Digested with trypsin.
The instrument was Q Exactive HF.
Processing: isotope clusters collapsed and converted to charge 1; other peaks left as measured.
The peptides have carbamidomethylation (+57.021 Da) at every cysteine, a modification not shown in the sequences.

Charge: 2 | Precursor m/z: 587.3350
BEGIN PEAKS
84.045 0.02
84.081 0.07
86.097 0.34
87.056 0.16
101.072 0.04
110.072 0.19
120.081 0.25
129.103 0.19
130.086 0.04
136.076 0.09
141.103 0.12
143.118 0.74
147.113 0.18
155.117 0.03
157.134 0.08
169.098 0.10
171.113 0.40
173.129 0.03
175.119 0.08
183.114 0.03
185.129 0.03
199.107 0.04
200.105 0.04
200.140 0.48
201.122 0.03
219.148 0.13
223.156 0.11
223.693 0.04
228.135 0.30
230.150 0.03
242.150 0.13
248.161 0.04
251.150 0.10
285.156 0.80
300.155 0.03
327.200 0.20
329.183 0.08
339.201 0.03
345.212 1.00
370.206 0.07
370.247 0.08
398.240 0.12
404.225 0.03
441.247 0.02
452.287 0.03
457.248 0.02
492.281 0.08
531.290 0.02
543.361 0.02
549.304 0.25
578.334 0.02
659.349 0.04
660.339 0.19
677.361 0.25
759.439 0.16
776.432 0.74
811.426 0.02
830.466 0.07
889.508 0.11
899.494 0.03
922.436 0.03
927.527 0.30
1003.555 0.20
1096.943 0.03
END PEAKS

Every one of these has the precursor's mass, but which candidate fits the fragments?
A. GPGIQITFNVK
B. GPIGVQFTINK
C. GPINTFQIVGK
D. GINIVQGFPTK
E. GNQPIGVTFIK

D
Ion matches (b and y): 1 for A, 1 for B, 1 for C, 12 for D and 1 for E.

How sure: secure
Peak assignments: 84.045 -> immonium Q-NH3, 84.081 -> immonium K-NH3, 86.097 -> immonium L/I, 87.056 -> immonium N, 101.072 -> immonium Q, 120.081 -> immonium F, 129.103 -> y1-H2O, 130.086 -> y1-NH3, 143.118 -> a2, 147.113 -> y1, 171.113 -> b2, 199.107 -> internal-PT, 200.140 -> internal-IN-CO, 228.135 -> internal-IN, 230.150 -> y2-H2O, 248.161 -> y2, 285.156 -> b3, 327.200 -> y3-H2O, 345.212 -> y3, 370.247 -> a4, 398.240 -> b4, 492.281 -> y4, 531.290 -> y5-H2O, 549.304 -> y5, 578.334 -> p-H2O 2+, 659.349 -> y6-H2O, 660.339 -> y6-NH3, 677.361 -> y6, 776.432 -> y7, 889.508 -> y8, 1003.555 -> y9